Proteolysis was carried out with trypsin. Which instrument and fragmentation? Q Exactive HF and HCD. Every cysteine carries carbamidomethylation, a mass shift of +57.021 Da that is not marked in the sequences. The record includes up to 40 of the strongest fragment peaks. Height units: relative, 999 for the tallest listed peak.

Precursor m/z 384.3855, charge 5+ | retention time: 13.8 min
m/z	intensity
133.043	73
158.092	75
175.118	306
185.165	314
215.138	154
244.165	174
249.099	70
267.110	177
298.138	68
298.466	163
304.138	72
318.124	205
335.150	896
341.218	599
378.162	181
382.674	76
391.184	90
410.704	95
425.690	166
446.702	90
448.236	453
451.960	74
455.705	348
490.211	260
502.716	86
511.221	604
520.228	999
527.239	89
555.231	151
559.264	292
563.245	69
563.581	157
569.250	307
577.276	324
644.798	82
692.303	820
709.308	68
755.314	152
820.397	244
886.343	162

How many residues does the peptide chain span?
Its length is 15 residues.

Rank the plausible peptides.
#1 LVCKEHEAMKDELCR	0.99

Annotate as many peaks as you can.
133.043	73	immonium C(cam)
158.092	75	y1-NH3
175.118	306	y1
185.165	314	a2
215.138	154	?
244.165	174	?
249.099	70	internal EH-H2O
267.110	177	internal EH
298.138	68	?
298.466	163	?
304.138	72	?
318.124	205	y2-NH3
335.150	896	y2
341.218	599	?
378.162	181	?
382.674	76	?
391.184	90	?
410.704	95	y6++
425.690	166	?
446.702	90	?
448.236	453	y3
451.960	74	?
455.705	348	?
490.211	260	?
502.716	86	?
511.221	604	?
520.228	999	?
527.239	89	?
555.231	151	internal CKEH
559.264	292	y4-H2O
563.245	69	?
563.581	157	?
569.250	307	y13+++
577.276	324	y4
644.798	82	y10++
692.303	820	y5
709.308	68	y11++
755.314	152	?
820.397	244	y6
886.343	162	?

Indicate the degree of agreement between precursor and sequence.
Using the theoretical m/z of 384.3854, one obtains an error of +0.2 ppm.

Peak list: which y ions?
y1, y2, y3, y4, y5, y6, y10, y11 and y13.

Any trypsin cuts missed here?
2 in total, after K4 and K10.